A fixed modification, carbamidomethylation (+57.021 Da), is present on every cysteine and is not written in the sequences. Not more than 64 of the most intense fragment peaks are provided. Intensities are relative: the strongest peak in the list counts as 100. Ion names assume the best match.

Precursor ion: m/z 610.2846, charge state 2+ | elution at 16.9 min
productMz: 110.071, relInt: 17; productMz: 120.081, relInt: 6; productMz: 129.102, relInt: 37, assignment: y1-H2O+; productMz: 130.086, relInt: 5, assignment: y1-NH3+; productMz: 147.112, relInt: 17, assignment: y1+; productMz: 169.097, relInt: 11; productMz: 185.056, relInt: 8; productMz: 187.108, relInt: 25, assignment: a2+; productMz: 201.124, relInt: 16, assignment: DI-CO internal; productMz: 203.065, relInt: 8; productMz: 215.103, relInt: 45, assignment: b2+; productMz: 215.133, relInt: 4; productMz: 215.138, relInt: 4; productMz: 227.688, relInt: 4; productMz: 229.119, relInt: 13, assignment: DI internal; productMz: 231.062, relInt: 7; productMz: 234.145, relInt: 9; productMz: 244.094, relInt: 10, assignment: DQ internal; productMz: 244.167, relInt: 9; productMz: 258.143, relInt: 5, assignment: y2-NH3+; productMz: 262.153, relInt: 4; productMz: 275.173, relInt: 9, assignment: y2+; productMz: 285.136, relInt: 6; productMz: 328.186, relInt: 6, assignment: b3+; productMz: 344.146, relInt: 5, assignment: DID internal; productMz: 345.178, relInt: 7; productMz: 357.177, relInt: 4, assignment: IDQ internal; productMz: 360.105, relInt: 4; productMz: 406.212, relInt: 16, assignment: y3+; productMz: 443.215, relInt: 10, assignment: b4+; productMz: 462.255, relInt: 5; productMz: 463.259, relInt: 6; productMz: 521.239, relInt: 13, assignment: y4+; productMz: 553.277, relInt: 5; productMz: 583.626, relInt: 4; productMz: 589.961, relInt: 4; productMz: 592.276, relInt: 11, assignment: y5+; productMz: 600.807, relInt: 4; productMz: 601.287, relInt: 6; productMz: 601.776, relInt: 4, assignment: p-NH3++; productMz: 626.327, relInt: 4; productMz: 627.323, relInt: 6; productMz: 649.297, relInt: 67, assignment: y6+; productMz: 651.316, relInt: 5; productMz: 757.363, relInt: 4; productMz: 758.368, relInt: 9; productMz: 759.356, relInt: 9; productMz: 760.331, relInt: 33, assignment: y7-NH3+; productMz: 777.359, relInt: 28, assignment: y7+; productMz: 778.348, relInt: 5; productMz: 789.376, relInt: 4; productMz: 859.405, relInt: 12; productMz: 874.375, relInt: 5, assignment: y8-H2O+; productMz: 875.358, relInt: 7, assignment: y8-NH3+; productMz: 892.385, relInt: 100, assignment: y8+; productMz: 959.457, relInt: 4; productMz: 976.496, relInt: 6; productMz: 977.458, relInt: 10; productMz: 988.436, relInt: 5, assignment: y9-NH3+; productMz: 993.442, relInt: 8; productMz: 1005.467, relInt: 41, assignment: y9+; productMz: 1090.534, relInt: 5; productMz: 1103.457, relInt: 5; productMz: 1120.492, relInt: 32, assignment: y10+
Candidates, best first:
1) VDIDQGADMQK (0.99)
Mods: none; Elemental formula: C49H82N14O20S; Monoisotopic mass: 1218.5551 Da; Matched intensity: 71%; Bond coverage: 10 of 10; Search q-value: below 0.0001; Protein: Integrin alpha-7 (ITGA7, Q13683); Protein positions: 106-116; Measured neutral mass: 1218.555 Da; Stretches of unproven order: none

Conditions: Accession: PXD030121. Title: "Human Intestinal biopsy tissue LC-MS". Sample species: Homo sapiens. Digestion: trypsin. These are HCD spectra acquired on Orbitrap Exploris 480.